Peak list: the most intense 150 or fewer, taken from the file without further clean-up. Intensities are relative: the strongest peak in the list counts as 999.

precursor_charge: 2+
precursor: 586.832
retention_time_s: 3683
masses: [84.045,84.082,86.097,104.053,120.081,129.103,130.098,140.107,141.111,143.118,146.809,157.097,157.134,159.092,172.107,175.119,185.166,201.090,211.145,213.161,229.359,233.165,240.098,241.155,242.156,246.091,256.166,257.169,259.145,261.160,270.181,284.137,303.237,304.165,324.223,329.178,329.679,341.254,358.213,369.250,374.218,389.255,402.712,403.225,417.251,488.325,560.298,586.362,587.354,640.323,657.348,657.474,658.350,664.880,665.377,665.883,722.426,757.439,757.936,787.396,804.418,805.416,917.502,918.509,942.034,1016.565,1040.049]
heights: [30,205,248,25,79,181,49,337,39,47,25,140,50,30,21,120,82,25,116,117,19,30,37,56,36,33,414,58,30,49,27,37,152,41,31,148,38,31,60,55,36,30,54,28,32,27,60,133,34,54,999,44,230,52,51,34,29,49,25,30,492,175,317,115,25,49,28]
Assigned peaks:
175.119 → y1+ +R
374.218 → y3+ +QA
560.298 → y4+ +W
657.348 → y5+ +P
329.178 → y5++
804.418 → y6+ +F
402.712 → y6++
917.502 → y7+ +L
1016.565 → y8+ +V
157.097 → b2+ +GV
256.166 → b3+ +V
369.250 → b4+ +L
640.323 → y5-NH3+
787.396 → y6-NH3+
129.103 → a2+
341.254 → a4+
185.166 → internal VL-CO
213.161 → internal VL
233.165 → internal LF-CO
261.160 → internal LF
358.213 → internal LFP
84.045 → imm. Q-NH3
86.097 → imm. L/I
120.081 → imm. F
159.092 → imm. W
257.169 → b3+ isotope
329.679 → y5++ isotope
658.350 → y5+ isotope
805.416 → y6+ isotope
918.509 → y7+ isotope
Sequences that fit: {"GVVLFPWQAR": "very strong"}
Modified residues: none
Theoretical neutral mass: 1171.6502 Da
Bonds covered: 7 of 9
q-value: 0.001
Protein match: Polymerase delta-interacting protein 2 (POLDIP2, Q9Y2S7)
Protein positions: 92-101
Organism: Homo sapiens
Precursor neutral mass: 1171.649 Da
Order taken from the database: G1-V2, Q8-A9

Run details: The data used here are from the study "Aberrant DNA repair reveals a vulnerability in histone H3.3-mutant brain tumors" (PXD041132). Origin (species): Homo sapiens. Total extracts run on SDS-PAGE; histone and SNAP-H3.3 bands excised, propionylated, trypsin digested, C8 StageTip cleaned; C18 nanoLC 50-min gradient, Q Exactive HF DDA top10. Peptides were produced with trypsin as the protease. Mass spectrometer Q Exactive HF, fragmentation HCD.